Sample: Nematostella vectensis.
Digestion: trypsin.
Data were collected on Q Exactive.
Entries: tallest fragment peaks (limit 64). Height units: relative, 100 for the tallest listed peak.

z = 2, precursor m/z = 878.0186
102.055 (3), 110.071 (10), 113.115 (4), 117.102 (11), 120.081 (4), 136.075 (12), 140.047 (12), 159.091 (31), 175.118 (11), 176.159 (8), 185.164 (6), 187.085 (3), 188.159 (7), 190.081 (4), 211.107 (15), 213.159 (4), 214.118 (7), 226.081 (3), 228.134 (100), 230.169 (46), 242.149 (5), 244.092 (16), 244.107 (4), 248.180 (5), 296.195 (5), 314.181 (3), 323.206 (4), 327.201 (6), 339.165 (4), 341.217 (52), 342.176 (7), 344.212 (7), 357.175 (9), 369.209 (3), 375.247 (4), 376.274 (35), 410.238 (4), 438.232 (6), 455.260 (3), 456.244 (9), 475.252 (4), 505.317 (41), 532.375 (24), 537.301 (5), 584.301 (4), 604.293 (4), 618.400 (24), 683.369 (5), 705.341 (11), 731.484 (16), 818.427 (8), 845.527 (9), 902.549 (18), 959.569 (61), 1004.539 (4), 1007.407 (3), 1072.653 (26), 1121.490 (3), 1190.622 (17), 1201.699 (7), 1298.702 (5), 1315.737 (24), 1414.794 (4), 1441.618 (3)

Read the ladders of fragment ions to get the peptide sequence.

Precursor at m/z 878.0186 and 2+, hence neutral mass 1754.023 Da.

Reading the y ions from the C-terminus, with water plus a proton (19.018) as the start:
y1 376.274: +357.256 = K(+229.16)
y2 505.317: +129.043 = E
y3 618.400: +113.083 = L/I
y4 731.484: +113.084 = L/I
y5 845.527: +114.043 = N
y6 902.549: +57.022 = G
y7 959.569: +57.020 = G
y8 1072.653: +113.084 = L/I
y9 1201.699: +129.046 = E
y10 1315.737: +114.038 = N
y11 1414.794: +99.057 = V
From the final y ion to the full peptide (MH+): 340.24 = unidentified residues

From a start of one proton (1.007), the b ions read from the N-terminal end:
b2 228.134: +227.127 = a mass that would fit A + R, or L/I + N, or Q + V
b3 341.217: +113.083 = L/I
b? 683.369: +342.152 = unidentified residues

So far the sequence reads [gap 227.127]LVNELGGNLLEK(+229.16), with masses in place of the unread parts. Leu and Ile weigh the same, so both are written L.

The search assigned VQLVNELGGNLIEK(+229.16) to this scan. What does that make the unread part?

- VQ: calculated 227.127, observed 227.127
Total: 1754.014 Da calculated, 1754.023 Da from the precursor.

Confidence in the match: 99%
Marked peaks:
* 102.055 = imm(E)
* 185.164 = internal-LV-CO
* 211.107 = b_2-NH3
* 213.159 = internal-LV
* 214.118 = internal-VN
* 226.081 = internal-NE-H2O
* 228.134 = b_2
* 230.169 = whole tag
* 242.149 = internal-QL
* 244.092 = internal-NE
* 323.206 = b_3-H2O
* 327.201 = internal-LVN
* 339.165 = internal-NEL-H2O
* 341.217 = b_3
* 342.176 = internal-LGGN
* 357.175 = internal-NEL
* 376.274 = y_1
* 455.260 = internal-QLVN
* 456.244 = internal-LVNE
* 505.317 = y_2
* 537.301 = b_5-NH3
* 618.400 = y_3
* 683.369 = b_6
* 731.484 = y_4
* 845.527 = y_5
* 902.549 = y_6
* 959.569 = y_7
* 1072.653 = y_8
* 1201.699 = y_9
* 1298.702 = y_10-NH3
* 1315.737 = y_10
* 1414.794 = y_11